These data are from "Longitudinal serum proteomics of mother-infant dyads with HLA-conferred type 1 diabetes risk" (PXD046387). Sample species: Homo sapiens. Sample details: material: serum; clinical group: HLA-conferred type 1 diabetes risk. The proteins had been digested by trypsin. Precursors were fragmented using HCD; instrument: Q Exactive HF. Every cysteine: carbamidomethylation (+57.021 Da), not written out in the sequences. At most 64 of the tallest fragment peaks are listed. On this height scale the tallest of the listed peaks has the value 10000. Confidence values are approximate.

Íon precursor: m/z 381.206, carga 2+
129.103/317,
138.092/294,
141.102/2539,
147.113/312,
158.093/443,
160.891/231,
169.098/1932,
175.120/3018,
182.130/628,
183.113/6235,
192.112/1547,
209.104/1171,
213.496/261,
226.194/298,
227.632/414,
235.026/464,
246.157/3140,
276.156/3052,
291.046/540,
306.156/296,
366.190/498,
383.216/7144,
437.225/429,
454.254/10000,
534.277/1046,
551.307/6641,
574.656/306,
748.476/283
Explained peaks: 175.120 y1 +R, 246.157 y2 +A, 383.216 y3 +H, 454.254 y4 +A, 227.632 y4 2+, 551.307 y5 +P, 276.156 y5 2+, 158.093 y1-NH3, 366.190 y3-NH3, 437.225 y4-NH3, 534.277 y5-NH3, 183.113 a2, 141.102 int PA-CO, 169.098 int PA, 209.104 int AH, 306.156 int PAH
Leading candidate: [Gln->pyro-Glu]-QVPAHAR, almost certain, 99%
Mods: cyclisation to pyroglutamate on the N-terminus
Calculated mass: 760.3980 Da
Matched intensity: 90%
Backbone bonds with an ion: 5 of 6
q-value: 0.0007
From protein: Complement factor B (CFB, P00751)
Location: 733-739
Species: Homo sapiens
Order taken from the database: Q1-V2